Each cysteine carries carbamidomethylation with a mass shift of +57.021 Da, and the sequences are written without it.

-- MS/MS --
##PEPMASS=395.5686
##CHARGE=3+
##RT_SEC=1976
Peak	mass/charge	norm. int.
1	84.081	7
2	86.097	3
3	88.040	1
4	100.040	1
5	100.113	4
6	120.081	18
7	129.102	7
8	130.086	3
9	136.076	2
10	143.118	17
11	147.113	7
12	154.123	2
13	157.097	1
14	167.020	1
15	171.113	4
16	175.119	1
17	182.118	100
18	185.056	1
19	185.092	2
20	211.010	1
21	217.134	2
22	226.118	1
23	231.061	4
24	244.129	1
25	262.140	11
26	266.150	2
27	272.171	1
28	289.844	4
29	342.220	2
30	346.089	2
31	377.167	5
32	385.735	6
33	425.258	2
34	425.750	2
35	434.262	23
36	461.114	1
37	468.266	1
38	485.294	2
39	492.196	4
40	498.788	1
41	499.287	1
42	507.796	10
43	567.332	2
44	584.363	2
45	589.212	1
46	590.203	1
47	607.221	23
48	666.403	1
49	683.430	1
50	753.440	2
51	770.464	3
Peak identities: y1 +R 175.12, y2 +P 272.17, y4 +GR 485.29, y5 +V 584.36, y6 +V 683.43, y6(2+) 342.22, y7 +S 770.46, y7(2+) 385.74, y8(2+) +P 434.26, y8(3+) 289.84, y9(2+) +F 507.80, b2 +AV 171.11, y4-17 468.27, y5-17 567.33, y6-17 666.40, y7-17 753.44, y8-18(2+) 425.26, y8-17(2+) 425.75, y9-18(2+) 498.79, y9-17(2+) 499.29, a2 143.12, F immonium 120.08
Ranking:
1. AVFPSVVGRPR - secure, 99%
Calculated mass: 1183.6826 Da
Error: +1.2 ppm
Explained intensity: 34%
Order not fixed by the main ion series: A1-V2, G8-R9

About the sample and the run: The sample was taken from Arabidopsis thaliana. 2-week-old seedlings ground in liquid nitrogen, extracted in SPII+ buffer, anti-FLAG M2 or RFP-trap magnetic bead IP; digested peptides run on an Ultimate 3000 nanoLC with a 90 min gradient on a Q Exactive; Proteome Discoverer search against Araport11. The peptides result from digestion with trypsin. Run on Q Exactive, fragmented with HCD.